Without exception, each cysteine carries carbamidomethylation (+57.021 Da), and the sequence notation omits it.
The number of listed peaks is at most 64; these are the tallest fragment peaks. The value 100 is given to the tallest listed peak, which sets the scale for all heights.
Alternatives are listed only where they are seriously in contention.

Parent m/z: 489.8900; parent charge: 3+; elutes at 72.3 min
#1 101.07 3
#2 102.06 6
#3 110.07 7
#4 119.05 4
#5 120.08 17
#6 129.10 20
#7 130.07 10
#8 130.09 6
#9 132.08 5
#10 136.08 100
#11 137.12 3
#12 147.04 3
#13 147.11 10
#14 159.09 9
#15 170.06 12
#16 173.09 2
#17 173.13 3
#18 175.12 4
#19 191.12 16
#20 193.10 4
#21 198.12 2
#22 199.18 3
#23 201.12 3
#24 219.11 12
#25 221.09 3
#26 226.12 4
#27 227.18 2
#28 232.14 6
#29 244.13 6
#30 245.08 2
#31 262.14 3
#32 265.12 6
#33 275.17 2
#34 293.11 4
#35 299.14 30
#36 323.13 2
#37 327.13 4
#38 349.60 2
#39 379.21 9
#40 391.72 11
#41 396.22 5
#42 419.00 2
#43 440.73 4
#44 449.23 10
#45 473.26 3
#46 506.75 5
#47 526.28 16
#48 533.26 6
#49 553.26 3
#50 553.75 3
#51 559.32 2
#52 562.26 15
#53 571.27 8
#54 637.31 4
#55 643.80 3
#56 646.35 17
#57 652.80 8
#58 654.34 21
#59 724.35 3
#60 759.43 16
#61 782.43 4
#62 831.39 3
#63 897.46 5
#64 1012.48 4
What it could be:
  YYEDN[+0.9840]KQFFGR: near certain, 99%
Precursor mass error: +1.0 ppm
Protein: NADH dehydrogenase [ubiquinone] 1 alpha subcomplex subunit 12 (NDUFA12, Q9UI09)
Location: 48-58
Measured neutral mass: 1466.648 Da
Residues whose order the peaks leave open: none
Ion assignments: immonium Q 101.07 | immonium E 102.06 | immonium F 120.08 | immonium Y 136.08 | y1+ 175.12 | y2+ 232.14 | int(N[+0.9840]K) 244.13 | int(ED) 245.08 | int(YE-CO) 265.12 | int(YE) 293.11 | a2+ 299.14 | b2+ 327.13 | y3+ 379.21 | y6++ 391.72 | y7++ 449.23 | y8++ 506.75 | y4+ 526.28 | y9-H2O++ 562.26 | y9++ 571.27 | y5-NH3+ 637.31 | y10-H2O++ 643.80 | y10++ 652.80 | y5+ 654.34 | y6+ 782.43 | y7+ 897.46 | y8+ 1012.48

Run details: The biological material was derived from Homo sapiens. Protein cleavage by trypsin. For these spectra the fragmentation method was HCD.